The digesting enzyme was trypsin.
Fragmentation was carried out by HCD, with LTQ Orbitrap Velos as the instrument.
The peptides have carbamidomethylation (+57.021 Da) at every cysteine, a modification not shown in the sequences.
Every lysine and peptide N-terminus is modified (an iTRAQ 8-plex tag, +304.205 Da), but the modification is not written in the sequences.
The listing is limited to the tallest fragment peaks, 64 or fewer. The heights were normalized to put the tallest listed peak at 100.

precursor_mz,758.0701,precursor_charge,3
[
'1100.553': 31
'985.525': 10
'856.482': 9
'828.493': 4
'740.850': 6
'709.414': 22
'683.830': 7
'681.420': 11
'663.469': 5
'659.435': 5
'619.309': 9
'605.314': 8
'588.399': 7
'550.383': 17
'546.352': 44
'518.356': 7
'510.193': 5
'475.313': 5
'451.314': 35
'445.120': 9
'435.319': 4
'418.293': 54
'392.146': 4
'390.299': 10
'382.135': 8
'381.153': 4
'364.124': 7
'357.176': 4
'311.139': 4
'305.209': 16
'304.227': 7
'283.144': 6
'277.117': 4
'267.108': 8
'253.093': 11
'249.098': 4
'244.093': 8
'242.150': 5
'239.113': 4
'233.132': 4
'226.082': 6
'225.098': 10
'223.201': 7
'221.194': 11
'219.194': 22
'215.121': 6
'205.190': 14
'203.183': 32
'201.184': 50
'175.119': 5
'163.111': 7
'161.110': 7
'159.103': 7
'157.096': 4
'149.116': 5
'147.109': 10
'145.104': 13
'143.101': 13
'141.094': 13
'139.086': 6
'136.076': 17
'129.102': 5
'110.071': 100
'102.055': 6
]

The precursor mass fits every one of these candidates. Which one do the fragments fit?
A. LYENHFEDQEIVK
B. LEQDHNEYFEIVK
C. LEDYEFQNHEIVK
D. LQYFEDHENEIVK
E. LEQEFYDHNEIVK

D, LQYFEDHENEIVK. Matches among the b and y ions: 6 for A, 5 for B, 5 for C, 12 for D and 6 for E.

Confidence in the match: 99%
Annotation:
mz,ion
102.055,imm(E)
110.071,imm(H)
136.076,imm(Y)
225.098,int. DH-CO
226.082,int. EN-H2O
239.113,int. HE-CO
244.093,int. EN
249.098,int. HE-H2O
253.093,int. DH
267.108,int. HE
277.117,int. FE
283.144,int. YF-CO
305.209,tag ion
311.139,int. YF
357.176,int. NEI
364.124,int. EDH-H2O
381.153,int. HEN
382.135,int. EDH
390.299,a1
392.146,int. FED
418.293,b1
451.314,y1
510.193,int. HENE
518.356,a2
546.352,b2
550.383,y2
619.309,b7^2
663.469,y3
681.420,a3
683.830,b8^2
709.414,b3
740.850,b9^2
828.493,a4
856.482,b4
985.525,b5
1100.553,b6